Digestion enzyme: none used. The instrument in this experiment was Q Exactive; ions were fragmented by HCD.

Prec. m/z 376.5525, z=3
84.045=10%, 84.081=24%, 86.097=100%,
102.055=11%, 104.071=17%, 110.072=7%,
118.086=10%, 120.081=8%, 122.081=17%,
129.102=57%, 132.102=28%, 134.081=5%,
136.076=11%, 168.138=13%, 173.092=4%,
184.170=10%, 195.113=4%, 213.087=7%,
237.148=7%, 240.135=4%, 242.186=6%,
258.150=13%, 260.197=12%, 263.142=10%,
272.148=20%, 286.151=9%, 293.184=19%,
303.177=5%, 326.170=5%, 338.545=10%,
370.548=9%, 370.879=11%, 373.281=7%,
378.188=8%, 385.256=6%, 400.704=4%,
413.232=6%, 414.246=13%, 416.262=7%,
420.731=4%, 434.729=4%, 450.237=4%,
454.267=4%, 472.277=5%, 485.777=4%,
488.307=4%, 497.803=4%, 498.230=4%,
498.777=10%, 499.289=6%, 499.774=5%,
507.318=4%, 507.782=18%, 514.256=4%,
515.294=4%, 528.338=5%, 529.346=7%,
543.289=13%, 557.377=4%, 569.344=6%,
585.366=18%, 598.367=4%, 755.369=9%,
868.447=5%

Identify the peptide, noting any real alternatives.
{"REKEPDLKL": "99%"}

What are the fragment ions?
immonium E-H2O = 84.05; immonium K-NH3 = 84.08; immonium L/I = 86.10; immonium E = 102.06; y1 = 132.10; internal PD = 213.09; y2-H2O = 242.19; y2 = 260.20; b4-H2O(2+) = 263.14; b4(2+) = 272.15; b2 = 286.15; y5(2+) = 293.18; internal PDL = 326.17; prec-H2O(3+) = 370.55; prec-NH3(3+) = 370.88; y3 = 373.28; b6(2+) = 378.19; b3 = 414.25; b7(2+) = 434.73; internal PDLK = 454.27; y4 = 488.31; b8(2+) = 498.78; a4 = 515.29; b4 = 543.29; y5 = 585.37; b6 = 755.37; b7 = 868.45